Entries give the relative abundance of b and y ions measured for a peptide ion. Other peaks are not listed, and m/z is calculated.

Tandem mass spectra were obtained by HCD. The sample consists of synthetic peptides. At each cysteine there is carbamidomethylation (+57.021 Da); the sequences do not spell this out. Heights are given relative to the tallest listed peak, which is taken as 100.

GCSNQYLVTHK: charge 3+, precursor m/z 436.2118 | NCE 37
[147.113:36] (y1)
[193.113:4] (y3^2)
[218.059:40] (b2)
[242.648:3] (y4^2)
[284.172:100] (y2)
[305.091:6] (b3)
[385.219:83] (y3)
[419.134:8] (b4)
[484.288:73] (y4)
[547.193:17] (b5)
[597.372:61] (y5)
[760.435:25] (y6)
[888.494:3] (y7)

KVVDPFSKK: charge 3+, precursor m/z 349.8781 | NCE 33
[147.113:42] (y1)
[181.624:2] (y3^2)
[221.637:1] (b4^2)
[228.171:11] (b2)
[255.158:1] (y4^2)
[275.208:34] (y2)
[303.684:49] (y5^2)
[327.239:33] (b3)
[361.198:1] (y6^2)
[362.240:100] (y3)
[442.266:76] (b4)
[509.308:79] (y4)
[539.319:8] (b5)
[606.361:42] (y5)
[686.387:1] (b6)
[721.388:9] (y6)
[820.456:3] (y7)

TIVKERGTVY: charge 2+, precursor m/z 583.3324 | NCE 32
[182.081:13] (y1)
[215.139:48] (b2)
[281.150:3] (y2)
[314.207:3] (b3)
[364.227:1] (b6^2)
[392.737:1] (b7^2)
[426.732:10] (y7^2)
[443.261:4] (b8^2)
[476.267:30] (y8^2)
[492.795:8] (b9^2)
[532.809:7] (y9^2)
[571.345:1] (b5)
[595.320:7] (y5)
[724.362:27] (y6)
[727.446:2] (b6)
[784.468:1] (b7)
[852.457:60] (y7)
[885.515:5] (b8)
[951.526:100] (y8)
[984.584:4] (b9)
[1064.610:2] (y9)

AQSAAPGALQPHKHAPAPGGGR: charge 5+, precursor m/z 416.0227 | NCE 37
[175.119:11] (y1)
[200.103:34] (b2)
[222.122:46] (y5^2)
[287.135:20] (b3)
[289.162:10] (y3)
[306.167:4] (y7^2)
[341.685:2] (y8^2)
[346.183:68] (y4)
[358.172:11] (b4)
[410.215:3] (y9^2)
[429.209:7] (b5)
[443.236:100] (y5)
[474.262:6] (y10^2)
[514.273:16] (y6)
[542.792:4] (y11^2)
[545.290:1] (b17^3)
[591.318:9] (y12^2)
[597.324:4] (y19^3)
[611.326:64] (y7)
[682.363:24] (y8)
[747.408:2] (y15^2)
[775.919:2] (y16^2)
[819.422:23] (y9)
[947.517:8] (y10)
[1181.629:3] (y12)

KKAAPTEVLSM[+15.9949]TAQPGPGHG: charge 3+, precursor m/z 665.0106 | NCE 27
[129.102:27] (b2^2)
[200.139:2] (b4^2)
[213.098:2] (y2)
[257.197:2] (b2)
[261.127:8] (y6^2)
[328.234:2] (b3)
[363.711:4] (b7^2)
[367.172:10] (y4)
[413.245:17] (b8^2)
[424.194:9] (y5)
[469.787:12] (b9^2)
[513.303:8] (b10^2)
[521.247:100] (y6)
[528.232:5] (y11^2)
[584.774:5] (y12^2)
[586.821:9] (b11^2)
[634.309:4] (y13^2)
[637.345:11] (b12^2)
[649.305:8] (y7)
[672.863:15] (b13^2)
[720.342:11] (y8)
[726.414:7] (b7)
[736.893:34] (b14^2)
[821.390:13] (y9)
[825.483:14] (b8)
[932.965:3] (y19^2)
[938.567:11] (b9)
[968.425:8] (y10)
[1055.458:12] (y11)
[1168.542:3] (y12)

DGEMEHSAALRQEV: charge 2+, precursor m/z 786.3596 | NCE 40
[118.086:7] (y1)
[173.056:26] (b2)
[302.098:85] (b3)
[433.139:7] (b4)
[505.773:8] (y9^2)
[531.289:9] (y4)
[644.373:12] (y5)
[699.240:10] (b6)
[715.410:20] (y6)
[786.272:4] (b7)
[786.447:46] (y7)
[873.479:100] (y8)
[928.346:4] (b9)
[1010.538:45] (y9)
[1139.580:16] (y10)
[1270.621:4] (y11)